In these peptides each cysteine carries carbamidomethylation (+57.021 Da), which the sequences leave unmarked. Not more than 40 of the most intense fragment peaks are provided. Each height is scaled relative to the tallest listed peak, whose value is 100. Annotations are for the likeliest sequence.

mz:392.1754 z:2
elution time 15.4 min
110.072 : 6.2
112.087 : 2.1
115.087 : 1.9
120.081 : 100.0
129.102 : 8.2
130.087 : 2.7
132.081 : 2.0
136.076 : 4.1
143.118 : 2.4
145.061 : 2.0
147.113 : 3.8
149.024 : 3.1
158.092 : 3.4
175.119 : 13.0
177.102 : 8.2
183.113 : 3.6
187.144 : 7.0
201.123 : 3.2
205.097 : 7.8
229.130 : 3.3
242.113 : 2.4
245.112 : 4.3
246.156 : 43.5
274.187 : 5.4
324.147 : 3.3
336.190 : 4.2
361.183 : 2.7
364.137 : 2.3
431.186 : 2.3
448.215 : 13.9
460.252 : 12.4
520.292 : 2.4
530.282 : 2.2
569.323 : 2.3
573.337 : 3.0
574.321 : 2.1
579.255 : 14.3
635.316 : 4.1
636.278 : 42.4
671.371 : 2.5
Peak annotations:
  120.081 immonium F
  246.156 y2
  636.278 y6
  579.255 y5
  448.215 y4
  175.119 y1
  177.102 a2
  205.097 b2
  158.092 y1-NH3
  229.130 y2-NH3
  361.183 y3
  431.186 y4-NH3
  112.087 immonium R-NH3
First choice: FGMSDAR (very high, 99%)
Theoretical neutral mass: 782.3381 Da | Backbone bonds with an ion: 6 of 6 | Protein match: 3-isopropylmalate dehydratase (LEU1, P07264) | Protein positions: 111-117 | Protein's organism: Saccharomyces cerevisiae | Measured neutral mass: 782.336 Da | Cleavage: one end was not made by the enzyme | Residues whose order the peaks leave open: none

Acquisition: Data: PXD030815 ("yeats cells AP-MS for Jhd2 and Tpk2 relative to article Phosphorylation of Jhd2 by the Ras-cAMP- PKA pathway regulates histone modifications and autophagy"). This one is from Saccharomyces cerevisiae. The sample: material: affinity-purified protein complexes from cell lysate; medium: YPD rich medium; time: grown to OD600 1.0; extract: anti-FLAG or IgG bead affinity purification, on-bead trypsin digest. Digestion protease: trypsin. Acquired on Q Exactive HF with HCD.